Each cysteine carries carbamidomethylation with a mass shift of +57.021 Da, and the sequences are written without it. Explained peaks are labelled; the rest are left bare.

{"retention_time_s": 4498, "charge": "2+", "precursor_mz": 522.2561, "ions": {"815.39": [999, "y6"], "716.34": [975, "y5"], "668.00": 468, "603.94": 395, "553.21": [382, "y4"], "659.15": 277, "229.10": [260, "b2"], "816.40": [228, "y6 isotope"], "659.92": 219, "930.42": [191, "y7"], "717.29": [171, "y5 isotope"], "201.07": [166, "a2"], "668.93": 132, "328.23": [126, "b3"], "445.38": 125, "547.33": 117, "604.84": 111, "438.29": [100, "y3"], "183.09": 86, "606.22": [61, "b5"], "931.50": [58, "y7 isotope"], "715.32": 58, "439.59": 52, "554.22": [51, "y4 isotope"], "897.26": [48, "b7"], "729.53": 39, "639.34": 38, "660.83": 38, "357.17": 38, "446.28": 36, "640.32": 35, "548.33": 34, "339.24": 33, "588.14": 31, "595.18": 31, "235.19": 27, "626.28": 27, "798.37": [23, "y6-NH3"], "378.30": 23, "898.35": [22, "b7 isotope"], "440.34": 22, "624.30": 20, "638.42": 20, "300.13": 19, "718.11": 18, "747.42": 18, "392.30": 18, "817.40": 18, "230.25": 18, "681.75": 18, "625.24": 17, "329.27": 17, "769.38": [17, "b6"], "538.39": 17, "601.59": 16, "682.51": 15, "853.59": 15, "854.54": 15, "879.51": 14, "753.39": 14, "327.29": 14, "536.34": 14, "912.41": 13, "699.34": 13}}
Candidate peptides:
1) LDVYDYQK (0.99)
Monoisotopic mass: 1042.4971 Da | Intensity explained: 58% | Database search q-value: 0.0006 | Precursor neutral mass: 1042.498 Da | Order not fixed by the main ion series: none

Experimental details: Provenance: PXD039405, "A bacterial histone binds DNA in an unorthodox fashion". Recorded for this sample: organism: Bdellovibrio bacteriovorus; material: cells; extract: sucrose gradient top fraction (soluble cytosolic proteins); method: LTQ Orbitrap Velos, CID, 120 min stepped gradient. The digesting enzyme was trypsin. The technique used to fragment the peptides was CID. Fragment tolerance: 0.5 m/z.